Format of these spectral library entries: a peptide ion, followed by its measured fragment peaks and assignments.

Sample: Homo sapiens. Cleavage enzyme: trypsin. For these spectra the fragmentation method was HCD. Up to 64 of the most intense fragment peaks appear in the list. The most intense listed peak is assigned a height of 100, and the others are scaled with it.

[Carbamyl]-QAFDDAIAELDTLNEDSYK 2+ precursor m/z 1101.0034
120.080 <75.8> <imm F>;
129.102 <61.8> <y1-H2O+>;
136.075 <37.6> <imm Y>;
147.113 <33.4> <y1+>;
172.071 <65.7> <b1+>;
175.118 <30.6>;
183.148 <17.1>;
215.138 <16.4> <internal TL>;
226.082 <27.4> <b2-NH3+>;
243.108 <100.0> <b2+>;
263.910 <16.8>;
306.446 <15.1>;
319.611 <15.4>;
339.201 <15.2>;
345.155 <43.4>;
373.149 <31.1> <b3-NH3+>;
390.175 <31.0> <b3+>;
397.206 <24.9> <y3+>;
415.181 <22.9> <internal DDAI>;
449.165 <55.7> <internal AFDD>;
488.176 <26.8> <b4-NH3+>;
502.736 <15.0>;
512.235 <26.1> <y4+>;
520.202 <34.4>;
562.816 <16.4>;
609.897 <15.3>;
620.228 <59.7> <b5+>;
638.937 <21.5>;
641.277 <17.1> <y5+>;
677.314 <16.1>;
691.263 <45.8> <b6+>;
694.826 <16.1>;
699.285 <16.5>;
717.245 <24.5>;
738.291 <15.6> <y6-NH3+>;
755.316 <26.1> <y6+>;
796.337 <15.4>;
798.743 <15.3>;
827.064 <15.1>;
852.840 <16.6>;
890.622 <16.0>;
895.802 <16.3>;
900.050 <16.1>;
951.435 <27.6> <y8-H2O+>;
953.116 <21.0>;
1002.316 <17.0>;
1039.108 <15.7>;
1081.530 <16.7>;
1096.213 <16.6>;
1132.989 <17.2>;
1146.480 <17.2>;
1277.845 <16.7>;
1307.993 <14.9>;
1308.575 <36.5> <y11-H2O+>;
1323.258 <21.3>;
1327.590 <22.0>;
1362.367 <16.4>;
1376.515 <15.6>;
1379.623 <54.0> <y12-H2O+>;
1397.627 <35.1> <y12+>;
1481.684 <16.3>;
1632.715 <15.9>;
1662.336 <17.1>;
1742.174 <15.8>
Posterior probability: 0.99

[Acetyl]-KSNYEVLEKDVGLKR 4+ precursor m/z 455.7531
102.055 <40.4> <imm E>;
120.081 <7.4>;
126.092 <16.1>;
129.102 <43.4>;
136.076 <46.1> <imm Y>;
143.118 <8.1> <a1+>;
171.113 <8.6> <b1+>;
175.119 <28.1> <y1+>;
185.165 <10.7> <internal VL-CO>;
199.181 <9.0>;
213.160 <6.7> <internal VL>;
215.139 <8.3> <internal LE-CO>;
227.176 <8.2>;
237.163 <13.0> <y4++>;
240.134 <15.2> <b2-H2O+>;
243.134 <7.0> <internal LE>;
245.618 <8.6>;
286.698 <100.0> <y5++>;
302.367 <8.1>;
303.213 <12.0> <y2+>;
353.216 <15.7> <y9+++>;
355.159 <17.2> <b3-NH3+>;
372.188 <19.5> <b3+>;
386.240 <14.7> <y10+++>;
408.258 <45.0> <y7++>;
416.299 <9.8> <y3+>;
423.237 <7.0>;
434.280 <8.2>;
446.260 <6.7>;
447.246 <12.3>;
449.948 <20.1>;
451.497 <23.5> <parent-NH3++++>;
451.747 <31.6> <parent-NH3++++ 13C>;
463.775 <37.4> <y8-H2O++>;
472.780 <43.8> <y8++>;
473.318 <33.6> <y4+>;
483.814 <18.6>;
486.258 <9.2> <internal LEKD>;
507.256 <6.1> <a4+>;
518.226 <26.7> <b4-NH3+>;
529.322 <92.3> <y9++>;
535.251 <23.2> <b4+>;
568.866 <11.4>;
569.860 <7.2>;
572.390 <22.7> <y5+>;
578.856 <68.1> <y10++>;
585.326 <10.7>;
590.309 <7.5>;
616.299 <13.2> <b10-NH3++>;
624.808 <13.9> <b10++>;
625.830 <6.6>;
634.377 <8.9> <y11-H2O++>;
634.871 <6.9>;
635.847 <7.4>;
643.376 <17.9> <y11++>;
643.868 <10.6>;
647.267 <30.6> <b5-NH3+>;
664.296 <24.0> <b5+>;
687.416 <34.9> <y6+>;
724.910 <7.4> <y12++>;
746.339 <11.9> <b6-NH3+>;
763.359 <10.1> <b6+>;
815.511 <19.3> <y7+>;
944.555 <9.3> <y8+>
Posterior probability: 0.99

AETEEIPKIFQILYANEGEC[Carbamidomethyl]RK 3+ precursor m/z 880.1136
120.081 <9.0> <imm F>;
129.103 <16.5> <y1-H2O+>;
136.076 <20.6> <imm Y>;
147.113 <4.9> <y1+>;
173.093 <9.9> <a2+>;
175.120 <5.2>;
201.087 <25.2> <b2+>;
201.123 <5.2>;
226.156 <6.1> <internal PK>;
231.097 <5.6> <internal ET>;
271.713 <5.0>;
300.155 <7.5>;
302.348 <10.4>;
302.389 <19.3>;
360.140 <21.0> <internal ETE>;
413.172 <7.8> <b4-H2O+>;
413.236 <5.8>;
431.173 <5.5> <b4+>;
473.224 <4.9> <internal TEEI>;
542.209 <5.0> <b5-H2O+>;
560.222 <23.1> <b5+>;
563.750 <18.2> <y9++>;
614.369 <10.5> <internal PKIFQ>;
620.289 <5.1> <y10++>;
620.793 <7.7> <y10++ 13C>;
643.842 <6.5> <b11++>;
645.307 <6.0> <a6+>;
649.308 <10.2> <y5+>;
655.297 <7.2> <b6-H2O+>;
673.305 <7.2> <b6+>;
700.878 <5.9>;
727.447 <19.4> <internal PKIFQI>;
795.432 <5.9>;
808.092 <5.8>;
813.412 <22.8>;
813.750 <54.5>;
815.939 <5.9>;
840.528 <9.1>;
848.418 <6.6>;
862.448 <8.5>;
870.466 <8.8>;
870.954 <23.3> <y14++>;
874.105 <8.7> <parent-H2O+++>;
874.784 <8.3>;
892.393 <17.5> <y7+>;
893.413 <7.9>;
963.436 <31.7> <y8+>;
964.451 <7.1>;
983.519 <100.0> <y16++>;
1040.061 <8.3> <y17++>;
1040.557 <18.5> <y17++ 13C>;
1104.562 <9.2> <y18++>;
1105.084 <9.2>;
1115.604 <5.8>;
1126.501 <30.9> <y9+>;
1169.101 <8.0> <y19++>;
1169.585 <6.2>;
1219.617 <25.3> <y20++>;
1239.576 <19.4> <y10+>;
1286.666 <6.8> <b11+>;
1400.729 <6.1>;
1601.703 <5.4>;
1836.625 <6.3>;
2255.436 <18.7>
Posterior probability: 0.99